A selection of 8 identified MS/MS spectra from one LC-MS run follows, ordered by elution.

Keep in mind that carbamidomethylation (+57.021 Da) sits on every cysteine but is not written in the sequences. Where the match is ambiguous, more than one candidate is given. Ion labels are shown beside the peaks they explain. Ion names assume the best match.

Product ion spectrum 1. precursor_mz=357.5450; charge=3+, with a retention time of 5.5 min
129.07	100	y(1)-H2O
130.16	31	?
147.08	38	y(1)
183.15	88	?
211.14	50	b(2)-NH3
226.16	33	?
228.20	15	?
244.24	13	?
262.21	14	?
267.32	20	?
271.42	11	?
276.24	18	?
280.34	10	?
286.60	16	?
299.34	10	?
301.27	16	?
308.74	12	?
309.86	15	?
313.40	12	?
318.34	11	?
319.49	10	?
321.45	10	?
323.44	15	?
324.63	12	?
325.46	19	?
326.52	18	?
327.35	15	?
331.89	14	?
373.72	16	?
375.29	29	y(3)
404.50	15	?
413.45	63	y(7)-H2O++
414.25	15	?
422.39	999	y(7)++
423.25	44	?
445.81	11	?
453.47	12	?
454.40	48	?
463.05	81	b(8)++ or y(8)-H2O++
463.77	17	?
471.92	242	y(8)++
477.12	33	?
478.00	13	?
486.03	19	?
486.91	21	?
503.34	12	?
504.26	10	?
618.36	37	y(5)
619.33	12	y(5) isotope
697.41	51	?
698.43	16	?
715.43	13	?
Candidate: KVPKDQIDK
Posterior probability: 99%
Precursor error: +0.0 ppm; Neutral mass: 1069.613 Da

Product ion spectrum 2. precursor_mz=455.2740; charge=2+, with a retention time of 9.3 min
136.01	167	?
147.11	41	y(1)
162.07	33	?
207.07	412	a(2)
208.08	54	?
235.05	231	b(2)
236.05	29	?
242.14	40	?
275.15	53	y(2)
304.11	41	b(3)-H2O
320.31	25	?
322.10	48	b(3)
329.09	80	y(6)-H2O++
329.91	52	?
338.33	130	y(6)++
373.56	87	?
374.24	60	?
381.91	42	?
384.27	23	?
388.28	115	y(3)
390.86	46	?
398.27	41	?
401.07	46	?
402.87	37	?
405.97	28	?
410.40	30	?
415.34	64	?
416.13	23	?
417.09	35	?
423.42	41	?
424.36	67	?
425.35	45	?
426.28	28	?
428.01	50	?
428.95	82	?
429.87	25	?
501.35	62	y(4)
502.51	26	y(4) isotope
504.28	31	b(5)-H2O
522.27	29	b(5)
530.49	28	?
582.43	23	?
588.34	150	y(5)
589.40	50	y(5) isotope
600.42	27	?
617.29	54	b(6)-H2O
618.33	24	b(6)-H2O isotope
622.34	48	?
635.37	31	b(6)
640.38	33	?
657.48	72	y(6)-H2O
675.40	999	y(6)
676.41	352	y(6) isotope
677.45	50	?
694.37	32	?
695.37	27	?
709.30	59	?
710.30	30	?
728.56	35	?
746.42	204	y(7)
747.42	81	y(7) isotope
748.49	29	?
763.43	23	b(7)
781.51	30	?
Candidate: YASSLIKK
Posterior probability: 99%
Precursor error: +0.4 ppm; Neutral mass: 908.533 Da

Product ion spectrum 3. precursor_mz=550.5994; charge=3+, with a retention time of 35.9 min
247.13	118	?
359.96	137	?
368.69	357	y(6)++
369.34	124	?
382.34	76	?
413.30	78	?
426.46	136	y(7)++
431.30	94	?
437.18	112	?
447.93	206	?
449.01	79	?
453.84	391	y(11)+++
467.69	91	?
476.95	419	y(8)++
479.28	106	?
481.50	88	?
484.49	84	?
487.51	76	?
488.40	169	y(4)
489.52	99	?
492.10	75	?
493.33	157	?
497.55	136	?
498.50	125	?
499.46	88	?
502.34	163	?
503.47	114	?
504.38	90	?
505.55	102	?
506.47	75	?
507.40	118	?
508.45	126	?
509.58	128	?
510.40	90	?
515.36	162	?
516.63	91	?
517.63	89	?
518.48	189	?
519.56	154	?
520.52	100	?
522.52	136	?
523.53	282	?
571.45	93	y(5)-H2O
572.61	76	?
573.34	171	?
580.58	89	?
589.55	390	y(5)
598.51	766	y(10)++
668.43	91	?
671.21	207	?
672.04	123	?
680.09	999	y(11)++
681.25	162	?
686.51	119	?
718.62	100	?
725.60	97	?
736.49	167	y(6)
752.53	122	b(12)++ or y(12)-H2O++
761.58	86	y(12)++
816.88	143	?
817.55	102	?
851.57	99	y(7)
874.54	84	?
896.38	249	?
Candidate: QYYNETDFTVNKK
Posterior probability: 99%
Precursor error: +1.9 ppm; Neutral mass: 1648.776 Da

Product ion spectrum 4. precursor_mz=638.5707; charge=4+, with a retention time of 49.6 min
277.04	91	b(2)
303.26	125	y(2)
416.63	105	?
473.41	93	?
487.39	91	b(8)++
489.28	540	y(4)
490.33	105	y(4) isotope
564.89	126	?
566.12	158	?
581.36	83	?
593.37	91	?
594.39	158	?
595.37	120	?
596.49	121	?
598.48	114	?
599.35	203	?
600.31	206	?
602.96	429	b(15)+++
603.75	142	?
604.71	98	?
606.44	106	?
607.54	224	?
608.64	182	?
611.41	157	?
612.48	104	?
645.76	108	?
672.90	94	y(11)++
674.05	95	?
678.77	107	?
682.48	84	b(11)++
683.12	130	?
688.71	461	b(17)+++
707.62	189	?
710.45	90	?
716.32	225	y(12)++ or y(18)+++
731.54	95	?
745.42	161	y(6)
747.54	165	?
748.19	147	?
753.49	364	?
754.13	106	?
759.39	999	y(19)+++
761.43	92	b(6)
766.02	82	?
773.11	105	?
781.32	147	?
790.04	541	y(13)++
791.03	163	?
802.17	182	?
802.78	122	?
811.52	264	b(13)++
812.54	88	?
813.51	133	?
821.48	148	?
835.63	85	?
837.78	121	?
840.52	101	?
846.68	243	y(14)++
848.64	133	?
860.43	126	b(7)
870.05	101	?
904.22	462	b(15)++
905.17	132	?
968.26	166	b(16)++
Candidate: FEEINKVLFSREEGQQQGEQR
Posterior probability: 99%
Precursor error: +2.9 ppm; Neutral mass: 2550.254 Da

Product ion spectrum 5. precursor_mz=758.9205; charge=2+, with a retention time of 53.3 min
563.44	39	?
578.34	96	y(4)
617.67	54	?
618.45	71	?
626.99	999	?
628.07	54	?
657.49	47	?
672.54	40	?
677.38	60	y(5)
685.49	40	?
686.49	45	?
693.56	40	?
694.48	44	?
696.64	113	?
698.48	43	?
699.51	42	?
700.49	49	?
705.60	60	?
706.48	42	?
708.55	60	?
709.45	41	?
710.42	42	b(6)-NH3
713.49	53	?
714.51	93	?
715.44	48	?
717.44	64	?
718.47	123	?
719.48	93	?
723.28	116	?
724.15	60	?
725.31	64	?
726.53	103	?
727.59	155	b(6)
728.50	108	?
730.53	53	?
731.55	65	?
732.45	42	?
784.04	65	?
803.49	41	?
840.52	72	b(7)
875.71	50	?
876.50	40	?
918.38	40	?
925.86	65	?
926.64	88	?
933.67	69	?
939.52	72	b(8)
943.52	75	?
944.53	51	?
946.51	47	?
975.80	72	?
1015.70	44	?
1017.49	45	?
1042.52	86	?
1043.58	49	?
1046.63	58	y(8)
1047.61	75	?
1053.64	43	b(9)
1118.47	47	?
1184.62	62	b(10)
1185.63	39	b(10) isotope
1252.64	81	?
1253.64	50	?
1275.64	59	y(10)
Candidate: KLTQQQLVNMWK
Posterior probability: 90%
Precursor error: +2.2 ppm; Neutral mass: 1515.826 Da

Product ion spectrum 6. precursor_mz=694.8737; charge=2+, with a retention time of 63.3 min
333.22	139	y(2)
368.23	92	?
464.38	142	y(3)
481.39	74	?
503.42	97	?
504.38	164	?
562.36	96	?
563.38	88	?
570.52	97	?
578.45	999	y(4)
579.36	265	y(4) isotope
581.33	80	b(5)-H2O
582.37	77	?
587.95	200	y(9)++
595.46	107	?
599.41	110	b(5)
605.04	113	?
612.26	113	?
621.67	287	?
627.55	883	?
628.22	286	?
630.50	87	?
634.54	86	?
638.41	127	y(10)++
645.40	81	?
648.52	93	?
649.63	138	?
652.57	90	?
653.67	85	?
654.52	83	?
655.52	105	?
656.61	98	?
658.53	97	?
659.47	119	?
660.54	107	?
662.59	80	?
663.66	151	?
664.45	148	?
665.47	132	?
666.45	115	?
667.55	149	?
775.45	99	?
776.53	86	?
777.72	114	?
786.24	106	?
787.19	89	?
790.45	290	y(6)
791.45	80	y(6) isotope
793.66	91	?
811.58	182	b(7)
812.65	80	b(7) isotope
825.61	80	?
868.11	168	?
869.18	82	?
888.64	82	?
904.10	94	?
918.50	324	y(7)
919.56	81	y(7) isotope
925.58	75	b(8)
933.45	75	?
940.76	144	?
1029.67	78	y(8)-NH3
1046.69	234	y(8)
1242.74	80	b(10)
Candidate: LTQQQLVNMWK
Posterior probability: 99%
Precursor error: +3.3 ppm; Neutral mass: 1387.733 Da

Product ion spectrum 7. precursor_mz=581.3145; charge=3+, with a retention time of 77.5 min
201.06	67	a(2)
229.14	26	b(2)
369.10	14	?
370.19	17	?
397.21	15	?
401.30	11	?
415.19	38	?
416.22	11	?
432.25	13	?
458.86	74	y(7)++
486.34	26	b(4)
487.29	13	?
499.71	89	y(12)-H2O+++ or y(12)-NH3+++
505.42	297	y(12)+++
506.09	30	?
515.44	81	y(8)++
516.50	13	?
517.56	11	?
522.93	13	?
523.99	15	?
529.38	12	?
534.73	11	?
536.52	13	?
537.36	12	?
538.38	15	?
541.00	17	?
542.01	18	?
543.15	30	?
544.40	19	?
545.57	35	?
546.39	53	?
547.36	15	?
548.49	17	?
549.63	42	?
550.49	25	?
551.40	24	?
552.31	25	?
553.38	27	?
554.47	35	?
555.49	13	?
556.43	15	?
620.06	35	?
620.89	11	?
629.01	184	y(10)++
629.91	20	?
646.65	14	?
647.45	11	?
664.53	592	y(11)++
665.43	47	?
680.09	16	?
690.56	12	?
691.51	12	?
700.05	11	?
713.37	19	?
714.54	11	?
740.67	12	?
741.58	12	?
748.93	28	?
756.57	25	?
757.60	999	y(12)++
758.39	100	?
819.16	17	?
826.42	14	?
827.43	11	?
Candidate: DLWAQVLDLQKQER
Posterior probability: 98%
Precursor error: +3.3 ppm; Neutral mass: 1740.922 Da

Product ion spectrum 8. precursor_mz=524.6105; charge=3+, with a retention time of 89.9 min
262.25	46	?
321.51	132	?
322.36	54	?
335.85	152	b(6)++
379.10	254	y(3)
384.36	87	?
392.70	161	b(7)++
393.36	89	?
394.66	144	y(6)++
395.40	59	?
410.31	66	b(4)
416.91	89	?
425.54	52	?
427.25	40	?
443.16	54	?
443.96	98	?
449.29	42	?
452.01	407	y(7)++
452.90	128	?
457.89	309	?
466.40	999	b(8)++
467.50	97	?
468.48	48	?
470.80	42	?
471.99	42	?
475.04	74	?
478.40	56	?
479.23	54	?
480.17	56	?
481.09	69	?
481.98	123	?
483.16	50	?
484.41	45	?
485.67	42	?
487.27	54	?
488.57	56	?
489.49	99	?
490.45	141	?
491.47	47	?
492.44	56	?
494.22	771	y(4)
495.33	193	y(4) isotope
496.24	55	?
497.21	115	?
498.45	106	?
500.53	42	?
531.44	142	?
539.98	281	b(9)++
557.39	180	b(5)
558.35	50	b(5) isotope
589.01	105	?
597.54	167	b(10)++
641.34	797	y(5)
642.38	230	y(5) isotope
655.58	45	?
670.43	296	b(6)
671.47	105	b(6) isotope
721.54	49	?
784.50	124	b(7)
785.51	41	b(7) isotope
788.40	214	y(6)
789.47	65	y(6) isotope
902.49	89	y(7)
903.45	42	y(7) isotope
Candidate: GRVPFINFFDGFR
Posterior probability: 99%
Precursor error: +3.3 ppm; Neutral mass: 1570.810 Da

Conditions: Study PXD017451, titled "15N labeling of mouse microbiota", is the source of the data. The sample: organism: Mus musculus gut microbiota; material: stool; treatment: 15N-labelled diet; mixture: labelled sample plus unlabelled day 0 reference. The digest was prepared with trypsin. These are CID spectra acquired on LTQ Orbitrap Elite. The fragment scans are low resolution (about ±0.5 m/z).